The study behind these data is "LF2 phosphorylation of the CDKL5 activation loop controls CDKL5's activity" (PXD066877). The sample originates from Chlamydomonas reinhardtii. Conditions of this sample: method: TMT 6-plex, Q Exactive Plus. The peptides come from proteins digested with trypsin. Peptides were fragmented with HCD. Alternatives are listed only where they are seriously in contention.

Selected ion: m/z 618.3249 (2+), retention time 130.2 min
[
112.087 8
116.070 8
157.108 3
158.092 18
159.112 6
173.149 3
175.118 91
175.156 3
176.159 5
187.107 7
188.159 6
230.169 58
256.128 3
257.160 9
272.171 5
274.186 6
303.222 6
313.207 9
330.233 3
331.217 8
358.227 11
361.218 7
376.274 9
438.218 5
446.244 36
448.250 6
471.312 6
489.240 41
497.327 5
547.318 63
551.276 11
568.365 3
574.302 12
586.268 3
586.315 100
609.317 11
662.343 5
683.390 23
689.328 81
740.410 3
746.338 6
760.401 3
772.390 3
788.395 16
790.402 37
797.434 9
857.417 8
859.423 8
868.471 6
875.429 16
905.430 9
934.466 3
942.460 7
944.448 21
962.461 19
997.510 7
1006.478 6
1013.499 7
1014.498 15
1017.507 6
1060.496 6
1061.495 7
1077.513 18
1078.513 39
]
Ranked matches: {"[TMT6plex]-TDQDVSSVR": "99%"}
Mods: a TMT 6/10/11-plex tag on the N-terminus; Elemental formula: C47[13C]4H87N14[15N]O20; Monoisotopic mass: 1234.6356 Da; Bonds covered: 8 of 8; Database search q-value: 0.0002; Source protein: Dynein regulatory complex protein 1 (DRC1, P0DL09); Residues: 66-74; Observed mass: 1234.635 Da
Identified fragments: 175.118 (y1), 689.328 (b4), 547.318 (y5), 230.169 (tag ion), 790.402 (y7), 446.244 (b2), 944.448 (b7-H2O), 962.461 (b7), 158.092 (y1-NH3), 788.395 (b5), 875.429 (b6), 574.302 (b3), 609.317 (parent-H2O^2), 905.430 (y8), 257.160 (y2-NH3), 331.217 (b1), 857.417 (b6-H2O), 112.087 (imm. R-NH3), 187.107 (int VS), 361.218 (y3), 274.186 (y2), 159.112 (int VS-CO), 448.250 (y4), 303.222 (a1), 662.343 (y6), 934.466 (a7), 157.108 (y1-H2O), 772.390 (y7-H2O), 760.401 (a5)